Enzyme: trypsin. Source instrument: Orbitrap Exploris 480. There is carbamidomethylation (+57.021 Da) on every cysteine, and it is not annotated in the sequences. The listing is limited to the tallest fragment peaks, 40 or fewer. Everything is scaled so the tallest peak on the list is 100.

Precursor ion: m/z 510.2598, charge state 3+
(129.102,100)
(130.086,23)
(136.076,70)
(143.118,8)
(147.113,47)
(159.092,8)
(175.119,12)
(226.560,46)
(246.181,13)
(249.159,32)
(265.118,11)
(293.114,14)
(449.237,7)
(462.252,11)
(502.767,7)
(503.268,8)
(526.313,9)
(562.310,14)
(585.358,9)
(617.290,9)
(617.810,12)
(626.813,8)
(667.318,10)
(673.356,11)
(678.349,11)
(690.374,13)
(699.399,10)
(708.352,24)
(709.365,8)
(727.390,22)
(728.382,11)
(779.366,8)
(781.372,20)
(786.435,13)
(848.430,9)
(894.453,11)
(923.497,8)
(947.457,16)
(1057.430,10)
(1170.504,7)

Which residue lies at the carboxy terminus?
K, that is, lysine.

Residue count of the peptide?
Number of residues: 13.

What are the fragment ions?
{"y1-H2O": 129.10, "y1-NH3": 130.09, "immonium Y": 136.08, "y1": 147.11, "y2": 246.18, "a2": 249.16, "int YE-CO": 265.12, "int YE": 293.11, "y8++": 462.25, "y5": 585.36, "y11-H2O++": 617.81, "y11++": 626.81, "y6": 699.40, "y12++": 708.35, "y7": 786.44, "y8": 923.50, "b10": 1170.50}

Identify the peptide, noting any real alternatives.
{"IYEEAHSNPELVK": "almost certain"}

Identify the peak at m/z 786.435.
Ion: y7. m/z: 786.435. Corresponds to the last 7 residues (SNPELVK), charge 1+.